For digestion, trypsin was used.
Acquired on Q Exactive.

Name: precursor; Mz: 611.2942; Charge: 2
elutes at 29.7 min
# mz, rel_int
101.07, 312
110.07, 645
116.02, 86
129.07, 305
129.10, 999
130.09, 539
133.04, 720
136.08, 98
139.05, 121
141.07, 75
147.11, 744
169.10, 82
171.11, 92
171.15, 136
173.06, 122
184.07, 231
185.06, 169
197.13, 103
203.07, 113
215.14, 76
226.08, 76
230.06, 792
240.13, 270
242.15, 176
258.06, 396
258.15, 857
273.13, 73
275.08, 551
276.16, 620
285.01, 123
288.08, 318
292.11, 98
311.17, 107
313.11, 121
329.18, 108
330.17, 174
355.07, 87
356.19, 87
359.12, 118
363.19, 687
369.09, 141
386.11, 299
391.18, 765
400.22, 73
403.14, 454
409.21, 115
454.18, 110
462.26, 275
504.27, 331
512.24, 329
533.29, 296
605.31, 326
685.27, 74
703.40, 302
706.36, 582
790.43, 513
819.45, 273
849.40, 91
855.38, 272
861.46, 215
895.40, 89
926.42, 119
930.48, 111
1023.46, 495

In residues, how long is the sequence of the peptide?
10 residues in total.

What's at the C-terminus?
That is lysine (K).

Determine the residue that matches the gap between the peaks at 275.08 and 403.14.
The observed gap, 128.06, agrees with the residue mass of glutamine (Q), 128.06.

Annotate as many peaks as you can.
- 147.11: y(1)
- 276.16: y(2)
- 391.18: y(3)
- 504.27: y(4)
- 605.31: y(5)
- 706.36: y(6)
- 819.45: y(7)
- 275.08: b(2)
- 403.14: b(3)
- 129.10: y(1)-18
- 130.09: y(1)-17
- 258.15: y(2)-18
- 930.48: y(8)-17
- 258.06: b(2)-17
- 386.11: b(3)-17
- 133.04: a(1)
- 197.13: int. LT-18
- 215.14: int. LT
- 242.15: int. QL
- 330.17: int. TID
- 356.19: int. NQL
- 101.07: immonium Q

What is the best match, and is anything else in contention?
C(cam)NQLTTIDEK - 99%
Another precursor seems to contribute: AGDDASGLAVSEK, charge 2, m/z 610.30; its peaks: b(2) 129.07, b(4) 359.12, y(3) 363.19, y(4) 462.26, y(5) 533.29, y(7) 703.40, y(8) 790.43, y(9) 861.46